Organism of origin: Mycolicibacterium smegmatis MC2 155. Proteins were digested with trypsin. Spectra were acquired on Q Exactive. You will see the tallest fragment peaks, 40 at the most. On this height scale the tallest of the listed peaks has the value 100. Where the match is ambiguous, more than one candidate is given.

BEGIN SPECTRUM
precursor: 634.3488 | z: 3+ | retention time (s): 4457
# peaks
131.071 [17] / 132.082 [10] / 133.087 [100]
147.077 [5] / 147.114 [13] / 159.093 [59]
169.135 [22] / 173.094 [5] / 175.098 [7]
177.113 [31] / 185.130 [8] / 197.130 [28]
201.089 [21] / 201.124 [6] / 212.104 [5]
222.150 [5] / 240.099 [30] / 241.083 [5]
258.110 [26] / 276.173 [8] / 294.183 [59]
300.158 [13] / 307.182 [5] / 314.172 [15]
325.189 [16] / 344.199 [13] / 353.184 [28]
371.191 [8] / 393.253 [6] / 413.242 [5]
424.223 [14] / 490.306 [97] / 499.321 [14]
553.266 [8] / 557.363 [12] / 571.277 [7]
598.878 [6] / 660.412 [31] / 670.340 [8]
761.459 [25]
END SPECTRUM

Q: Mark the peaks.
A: 147.114 y(1); 159.093 imm(W); 173.094 int. AE-CO; 185.130 int. IA; 197.130 y(3)++; 201.089 int. AE; 240.099 b(2)-H2O; 241.083 b(2)-NH3; 258.110 b(2); 276.173 y(2)-H2O; 294.183 y(2); 300.158 int. AEV; 314.172 int. IAE; 344.199 int. PVF; 353.184 b(3)-H2O; 371.191 b(3); 393.253 y(3); 413.242 int. IAEV; 424.223 b(4)-H2O; 490.306 y(4); 553.266 b(5)-H2O; 571.277 b(5); 660.412 y(6); 670.340 b(6); 761.459 y(7)

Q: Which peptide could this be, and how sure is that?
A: EQIAEVLGNWTGIPVFK, secure, 99%

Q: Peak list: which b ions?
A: b2, b3, b5 and b6.